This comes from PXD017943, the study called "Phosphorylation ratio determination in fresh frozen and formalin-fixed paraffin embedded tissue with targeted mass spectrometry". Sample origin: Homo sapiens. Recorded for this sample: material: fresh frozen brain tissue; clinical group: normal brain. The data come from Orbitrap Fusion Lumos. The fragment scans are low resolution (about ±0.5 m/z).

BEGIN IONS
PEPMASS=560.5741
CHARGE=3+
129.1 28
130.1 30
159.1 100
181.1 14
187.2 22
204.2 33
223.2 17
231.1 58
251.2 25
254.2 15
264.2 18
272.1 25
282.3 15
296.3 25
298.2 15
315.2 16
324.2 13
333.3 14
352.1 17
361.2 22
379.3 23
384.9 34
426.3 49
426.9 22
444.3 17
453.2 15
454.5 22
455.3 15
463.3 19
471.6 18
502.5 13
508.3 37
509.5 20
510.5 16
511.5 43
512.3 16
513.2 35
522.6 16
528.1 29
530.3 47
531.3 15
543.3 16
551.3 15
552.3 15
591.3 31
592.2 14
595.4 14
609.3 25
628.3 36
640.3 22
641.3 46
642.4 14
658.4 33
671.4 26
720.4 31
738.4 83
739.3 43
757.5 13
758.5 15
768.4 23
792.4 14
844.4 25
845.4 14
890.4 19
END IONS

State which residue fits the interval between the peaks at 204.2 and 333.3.
Peak-to-peak difference 129.1; matches glutamate (E), residue mass 129.0.

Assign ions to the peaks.
159.1,immonium W
187.2,y2-NH3+
204.2,y2+
223.2,a2+
231.1,y4++
251.2,b2+
333.3,y3+
379.3,b3+
508.3,b4+
528.1,p-H3PO4+++
530.3,y5-H3PO4+
531.3,y5-H3PO4+ 13C
591.3,b5-H2O+
592.2,b5-H2O+ 13C
609.3,b5+
628.3,y5+
720.4,b6-H2O+
738.4,b6+
739.3,b6+ 13C
758.5,b12-H2O++
844.4,y7-H3PO4+
845.4,y7-H3PO4+ 13C

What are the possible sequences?
HIQETEWQS[Phospho]QEGK
ID confidence: near certain